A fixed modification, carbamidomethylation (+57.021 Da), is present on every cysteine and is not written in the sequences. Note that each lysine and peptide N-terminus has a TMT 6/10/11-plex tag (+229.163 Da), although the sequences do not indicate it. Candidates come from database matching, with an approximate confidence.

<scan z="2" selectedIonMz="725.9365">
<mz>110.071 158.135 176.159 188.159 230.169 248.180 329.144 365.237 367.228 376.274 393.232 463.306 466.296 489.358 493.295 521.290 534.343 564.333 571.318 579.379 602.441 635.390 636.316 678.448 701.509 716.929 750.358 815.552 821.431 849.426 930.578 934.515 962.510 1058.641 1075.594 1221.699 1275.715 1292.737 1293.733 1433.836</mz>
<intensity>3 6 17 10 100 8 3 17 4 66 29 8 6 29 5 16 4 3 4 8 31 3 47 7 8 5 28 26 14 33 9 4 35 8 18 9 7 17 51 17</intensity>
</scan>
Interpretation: YQDNVLIK
Estimated probability: 99%
Modified residues: only the fixed ones
Cleavages seen: 7 of 7
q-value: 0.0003
Measured neutral mass: 1449.858 Da
Ions assigned: 376.274 y1, 489.358 y2, 602.441 y3, 701.509 y4, 815.552 y5, 930.578 y6, 1058.641 y7, 393.232 b1, 521.290 b2, 636.316 b3, 750.358 b4, 849.426 b5, 962.510 b6, 1075.594 b7, 365.237 a1, 493.295 a2, 821.431 a5, 934.515 a6, 716.929 parent-H2O++, 329.144 internal-DNV, 230.169 cleaved tag

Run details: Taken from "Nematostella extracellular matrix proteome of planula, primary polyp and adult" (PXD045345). In terms of species, the sample is from Nematostella vectensis. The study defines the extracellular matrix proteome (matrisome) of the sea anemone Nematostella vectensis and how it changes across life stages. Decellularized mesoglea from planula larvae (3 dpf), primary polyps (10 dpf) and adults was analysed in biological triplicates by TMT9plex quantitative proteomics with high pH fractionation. Sample conditions: material: decellularized mesoglea (extracellular matrix). enzyme=trypsin. Instrument of acquisition: Q Exactive.